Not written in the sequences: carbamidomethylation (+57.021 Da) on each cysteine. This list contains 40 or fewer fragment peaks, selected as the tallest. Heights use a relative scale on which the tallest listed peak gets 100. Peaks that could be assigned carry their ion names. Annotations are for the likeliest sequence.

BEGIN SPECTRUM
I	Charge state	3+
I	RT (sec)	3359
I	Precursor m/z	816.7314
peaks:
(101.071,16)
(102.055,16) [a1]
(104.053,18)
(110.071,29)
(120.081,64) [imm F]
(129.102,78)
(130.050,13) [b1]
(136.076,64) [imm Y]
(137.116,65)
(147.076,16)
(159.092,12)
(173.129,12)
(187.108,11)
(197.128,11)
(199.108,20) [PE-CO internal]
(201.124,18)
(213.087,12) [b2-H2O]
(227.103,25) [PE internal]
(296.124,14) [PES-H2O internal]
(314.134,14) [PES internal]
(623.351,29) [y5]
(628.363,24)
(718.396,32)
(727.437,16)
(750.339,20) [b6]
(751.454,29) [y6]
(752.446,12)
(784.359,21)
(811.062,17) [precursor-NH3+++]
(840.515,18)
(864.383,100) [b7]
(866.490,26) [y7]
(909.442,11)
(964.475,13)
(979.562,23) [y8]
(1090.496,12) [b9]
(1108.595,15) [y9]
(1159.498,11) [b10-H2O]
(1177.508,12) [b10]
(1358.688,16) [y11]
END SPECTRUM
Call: (ac)-STRESFNPESYELDKSFRLT
Assignment confidence: 99%
Chemical formula: C107H162N28O38
Monoisotopic mass: 2447.1605 Da
Mass error: +4.9 ppm
Backbone bonds with an ion: 10 of 19
Source protein: Selenide, water dikinase 1 (SEPHS1, P49903)
Protein's organism: Homo sapiens

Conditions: Origin (species): Homo sapiens. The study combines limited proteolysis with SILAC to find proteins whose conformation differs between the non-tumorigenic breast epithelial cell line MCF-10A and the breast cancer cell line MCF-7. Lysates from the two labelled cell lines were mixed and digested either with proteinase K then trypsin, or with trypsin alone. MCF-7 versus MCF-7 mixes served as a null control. Recorded for this sample: strain: MCF-7; material: cell lysate; method: SILAC, Q Exactive; silac pair: MCF-7 vs MCF-7 control. The spectra were recorded with HCD fragmentation.